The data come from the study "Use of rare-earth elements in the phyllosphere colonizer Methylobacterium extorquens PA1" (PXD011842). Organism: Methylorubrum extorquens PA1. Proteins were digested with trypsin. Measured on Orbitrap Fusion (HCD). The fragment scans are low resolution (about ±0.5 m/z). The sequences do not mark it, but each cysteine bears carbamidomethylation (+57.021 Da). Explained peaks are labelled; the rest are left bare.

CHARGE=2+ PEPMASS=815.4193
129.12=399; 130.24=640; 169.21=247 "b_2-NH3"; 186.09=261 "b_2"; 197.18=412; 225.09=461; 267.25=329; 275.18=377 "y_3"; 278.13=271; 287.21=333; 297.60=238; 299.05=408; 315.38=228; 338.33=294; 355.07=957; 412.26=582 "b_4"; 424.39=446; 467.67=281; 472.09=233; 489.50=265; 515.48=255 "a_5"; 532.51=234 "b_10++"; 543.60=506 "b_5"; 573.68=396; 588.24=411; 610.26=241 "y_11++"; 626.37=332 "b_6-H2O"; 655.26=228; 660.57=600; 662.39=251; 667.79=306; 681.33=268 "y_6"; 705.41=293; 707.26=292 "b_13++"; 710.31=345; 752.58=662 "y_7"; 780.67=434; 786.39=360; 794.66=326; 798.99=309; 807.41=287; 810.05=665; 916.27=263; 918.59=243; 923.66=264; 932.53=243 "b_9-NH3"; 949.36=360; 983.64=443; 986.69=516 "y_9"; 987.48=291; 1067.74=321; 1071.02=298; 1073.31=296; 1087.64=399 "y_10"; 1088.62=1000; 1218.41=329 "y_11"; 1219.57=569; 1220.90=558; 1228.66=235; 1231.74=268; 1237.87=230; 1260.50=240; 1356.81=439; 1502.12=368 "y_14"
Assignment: KGLLMTAYANYEGAK
ID confidence: 99%
Explained intensity: 26%; Bonds covered: 10 of 14; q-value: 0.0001; Species: Methylorubrum extorquens; Order not shown by the fragments: A7-Y8, Y11-E12, A14-K15